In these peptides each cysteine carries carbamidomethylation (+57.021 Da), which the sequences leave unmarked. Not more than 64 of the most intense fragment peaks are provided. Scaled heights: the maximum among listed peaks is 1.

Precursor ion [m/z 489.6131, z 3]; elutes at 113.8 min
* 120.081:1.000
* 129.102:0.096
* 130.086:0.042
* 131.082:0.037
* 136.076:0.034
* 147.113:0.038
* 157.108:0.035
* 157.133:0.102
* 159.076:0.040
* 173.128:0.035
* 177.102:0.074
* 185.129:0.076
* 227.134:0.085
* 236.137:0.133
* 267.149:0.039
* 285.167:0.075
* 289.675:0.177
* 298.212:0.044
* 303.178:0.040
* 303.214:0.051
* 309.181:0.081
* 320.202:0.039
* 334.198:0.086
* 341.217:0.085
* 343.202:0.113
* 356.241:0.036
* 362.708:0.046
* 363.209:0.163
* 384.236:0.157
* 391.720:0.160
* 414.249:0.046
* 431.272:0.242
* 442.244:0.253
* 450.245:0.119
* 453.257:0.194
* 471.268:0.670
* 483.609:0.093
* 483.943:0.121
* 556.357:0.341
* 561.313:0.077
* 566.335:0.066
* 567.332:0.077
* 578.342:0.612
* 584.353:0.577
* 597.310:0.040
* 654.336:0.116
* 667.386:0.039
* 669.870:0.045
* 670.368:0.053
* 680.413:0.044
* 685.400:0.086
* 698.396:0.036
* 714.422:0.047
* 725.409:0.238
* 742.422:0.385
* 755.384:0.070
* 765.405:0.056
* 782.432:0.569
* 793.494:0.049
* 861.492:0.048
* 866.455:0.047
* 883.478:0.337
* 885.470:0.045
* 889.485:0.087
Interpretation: RQVSITGFFQRK
Match probability: 99%
Modifications: none | Elemental formula: C66H107N21O17 | Monoisotopic mass: 1465.8154 Da | Mass error: +1.4 ppm | Share of listed intensity explained: 84% | Backbone bonds with an ion: 10 of 11 | Source protein: DNA polymerase delta subunit 3 (POLD3, Q15054) | Protein positions: 455-466 | Protein's organism: Homo sapiens
Labelled peaks:
- 120.081: Imm-F
- 129.102: y1-H2O
- 130.086: y1-NH3
- 131.082: TG-CO internal
- 147.113: y1
- 159.076: TG internal
- 227.134: b4-H2O++
- 236.137: b4++
- 285.167: b2
- 289.675: y4++
- 303.214: y2
- 334.198: b6-H2O++
- 343.202: b6++
- 356.241: a3
- 362.708: b7-H2O++
- 363.209: y5++
- 384.236: b3
- 391.720: y6++
- 414.249: y3-NH3
- 431.272: y3
- 442.244: y7++
- 453.257: b4-H2O
- 471.268: b4
- 483.609: precursor-H2O+++
- 483.943: precursor-H2O+++ iso1
- 556.357: a5
- 561.313: y4-NH3
- 578.342: y4
- 584.353: b5
- 667.386: b6-H2O
- 685.400: b6
- 714.422: a7
- 725.409: y5
- 742.422: b7
- 765.405: y6-NH3
- 782.432: y6
- 861.492: a8
- 866.455: y7-NH3
- 883.478: y7
- 889.485: b8

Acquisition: Material from Homo sapiens was analysed. Fragmentation used: HCD.